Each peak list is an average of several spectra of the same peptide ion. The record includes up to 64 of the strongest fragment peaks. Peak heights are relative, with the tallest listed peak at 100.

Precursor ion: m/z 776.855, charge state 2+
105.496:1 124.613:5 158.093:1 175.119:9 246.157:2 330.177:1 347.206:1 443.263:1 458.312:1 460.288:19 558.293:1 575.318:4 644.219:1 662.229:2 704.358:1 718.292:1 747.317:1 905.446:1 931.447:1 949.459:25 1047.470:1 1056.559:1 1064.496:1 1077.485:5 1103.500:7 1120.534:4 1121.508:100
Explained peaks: y1+ at 175.119 | y2+ at 246.157 | y3+ at 347.206 | y4+ at 460.288 | y5+ at 575.318 | y6+ at 704.358 | y9+ at 949.459 | y11+ at 1120.534 | y1-NH3+ at 158.093 | y3-NH3+ at 330.177 | y4-NH3+ at 443.263 | y5-NH3+ at 558.293 | y9-H2O+ at 931.447 | y11-NH3+ at 1103.500
Candidate sequences: {"M[Oxidation]ERGNGSTEDLTAR": "near certain"}
PTMs: oxidation on M1
Matched intensity: 39%
Order not fixed by the main ion series: M1-R3, G4-N5, G6-T8

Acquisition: Species sampled: Escherichia coli. Fragmentation: HCD.